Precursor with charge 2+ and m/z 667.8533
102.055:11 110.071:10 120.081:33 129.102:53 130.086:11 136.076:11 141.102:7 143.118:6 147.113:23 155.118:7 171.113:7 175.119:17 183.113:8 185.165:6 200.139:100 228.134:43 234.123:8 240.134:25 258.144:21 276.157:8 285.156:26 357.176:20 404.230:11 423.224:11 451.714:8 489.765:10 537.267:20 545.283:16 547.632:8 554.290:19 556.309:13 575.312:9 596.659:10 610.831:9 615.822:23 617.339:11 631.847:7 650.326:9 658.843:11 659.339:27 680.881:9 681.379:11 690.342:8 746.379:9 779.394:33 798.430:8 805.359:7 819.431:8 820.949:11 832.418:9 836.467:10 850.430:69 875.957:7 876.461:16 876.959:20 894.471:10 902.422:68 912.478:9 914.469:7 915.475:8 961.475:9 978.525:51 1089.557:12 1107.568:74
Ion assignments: 102.055 imm E, 120.081 imm F, 129.102 y1-H2O, 130.086 y1-NH3, 147.113 y1, 200.139 a2, 228.134 b2, 258.144 y2-H2O, 276.157 y2, 357.176 b3, 423.224 y3, 489.765 y8 2+, 537.267 y4, 545.283 y9-H2O 2+, 554.290 y9 2+, 556.309 b5, 610.831 y10 2+, 658.843 precursor-H2O 2+, 659.339 precursor-NH3 2+, 779.394 y6, 798.430 b7, 832.418 y7-H2O, 850.430 y7, 894.471 b8-H2O, 912.478 b8, 978.525 y8, 1089.557 y9-H2O, 1107.568 y9
Candidate: NIEKALENFEK
Certainty: 99%
Close rivals: none
Mods: none; Precursor error: +3.2 ppm; Bonds covered: 9 of 10; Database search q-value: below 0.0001; Protein: TPR repeat-containing protein (Amuc_0316, B2UMV2); Residues: 96-106; Taxon: Akkermansia muciniphila

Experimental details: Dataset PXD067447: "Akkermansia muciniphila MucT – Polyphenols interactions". The sample comes from Akkermansia muciniphila ATCC BAA-835. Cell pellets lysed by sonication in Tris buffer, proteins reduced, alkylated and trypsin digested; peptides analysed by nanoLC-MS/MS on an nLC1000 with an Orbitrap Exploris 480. Sample details: strain: MucT (ATCC BAA-835); material: cells; medium: basal medium; treatment: vehicle control; time: 21 h. Protein digestion was performed with trypsin. Which instrument and fragmentation? Orbitrap Exploris 480 and HCD.